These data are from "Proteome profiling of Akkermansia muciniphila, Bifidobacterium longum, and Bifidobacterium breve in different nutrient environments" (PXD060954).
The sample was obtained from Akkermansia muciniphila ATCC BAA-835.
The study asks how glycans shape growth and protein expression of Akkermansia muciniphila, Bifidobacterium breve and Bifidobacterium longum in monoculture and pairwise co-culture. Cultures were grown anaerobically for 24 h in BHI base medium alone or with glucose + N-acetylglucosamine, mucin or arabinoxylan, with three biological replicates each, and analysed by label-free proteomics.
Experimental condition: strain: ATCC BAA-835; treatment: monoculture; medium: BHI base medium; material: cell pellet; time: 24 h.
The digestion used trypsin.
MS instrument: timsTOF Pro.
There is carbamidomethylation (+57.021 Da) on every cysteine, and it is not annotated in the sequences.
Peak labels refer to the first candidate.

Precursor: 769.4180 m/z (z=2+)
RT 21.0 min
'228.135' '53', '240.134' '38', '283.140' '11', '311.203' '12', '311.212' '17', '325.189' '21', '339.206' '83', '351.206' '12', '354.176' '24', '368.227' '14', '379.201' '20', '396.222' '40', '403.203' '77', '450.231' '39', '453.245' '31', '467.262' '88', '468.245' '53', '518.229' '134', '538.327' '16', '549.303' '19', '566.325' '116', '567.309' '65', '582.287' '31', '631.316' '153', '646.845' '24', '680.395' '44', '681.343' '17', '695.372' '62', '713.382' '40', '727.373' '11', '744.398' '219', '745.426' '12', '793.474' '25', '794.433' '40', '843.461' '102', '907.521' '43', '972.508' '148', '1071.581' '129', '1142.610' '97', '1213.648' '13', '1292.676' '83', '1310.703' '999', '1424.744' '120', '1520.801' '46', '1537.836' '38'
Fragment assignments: 403.203 y3 +NNR, 518.229 y4 +D, 631.316 y5 +L, 744.398 y6 +L, 843.461 y7 +V, 972.508 y8 +E, 1071.581 y9 +V, 1142.610 y10 +A, 1213.648 y11 +A, 1310.703 y12 +P, 1424.744 y13 +N, 228.135 b2 +IN, 325.189 b3 +P, 396.222 b4 +A, 467.262 b5 +A, 566.325 b6 +V, 695.372 b7 +E, 794.433 b8 +V, 907.521 b9 +L, 727.373 y6-NH3, 1292.676 y12-H2O, 646.845 y12-H2O^2+, 379.201 b4-NH3, 450.231 b5-NH3, 549.303 b6-NH3, 368.227 a4, 1537.836 precursor, 240.134 internal PAA, 283.140 internal NPA, 354.176 internal NPAA, 468.245 internal PAAVE, 567.309 internal PAAVEV
ID: INPAAVEVLLDNNR
Confidence in the match: 99%
Could also be: none
Mods: none; Calculated monoisotopic mass: 1536.8260 Da; Precursor mass error: -3.0 ppm; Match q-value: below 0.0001; Source protein: Glycoside hydrolase family 31 (Amuc_1008, B2UQU9); Residues: 50-63; Precursor neutral mass: 1536.821 Da